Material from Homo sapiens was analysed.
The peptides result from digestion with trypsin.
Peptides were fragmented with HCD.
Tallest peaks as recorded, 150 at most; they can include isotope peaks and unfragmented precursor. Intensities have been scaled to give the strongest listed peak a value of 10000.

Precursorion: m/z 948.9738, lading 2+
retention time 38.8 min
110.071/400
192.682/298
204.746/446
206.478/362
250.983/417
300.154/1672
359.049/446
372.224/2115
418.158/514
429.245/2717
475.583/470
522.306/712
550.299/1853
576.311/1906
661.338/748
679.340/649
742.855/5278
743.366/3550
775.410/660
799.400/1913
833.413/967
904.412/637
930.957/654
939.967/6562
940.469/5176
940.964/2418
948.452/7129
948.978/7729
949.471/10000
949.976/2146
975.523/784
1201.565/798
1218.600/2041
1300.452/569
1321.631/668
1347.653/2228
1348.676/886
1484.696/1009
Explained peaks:
372.224 y3 +PQK
429.245 y4 +G
576.311 y5 +F
775.410 y7 +AQ
975.523 y9 +TV
1218.600 y11 +QD
1347.653 y12 +E
1484.696 y13 +H
742.855 y13++
799.400 y14++ +I
300.154 b3 +EGL
550.299 b5 +IH
679.340 b6 +E
1321.631 b12
1201.565 y11-NH3
661.338 b6-H2O
904.412 b8-H2O
522.306 a5
939.967 parent-H2O++
948.978 parent++
110.071 immonium H
940.469 parent-H2O++ 13C
940.964 parent-H2O++ 13C2
Ranked matches: {"EGLIHEQDTVAQFGPQK": "99%"}
Modified residues: none
Calculated monoisotopic mass: 1895.9377 Da
Intensity explained: 64%
Cleavages seen: 9 of 16
Species: Homo sapiens
Neutral mass: 1895.933 Da
Order taken from the database: E1-L3, Q7-D8, T9-V10, A11-Q12, P15-K17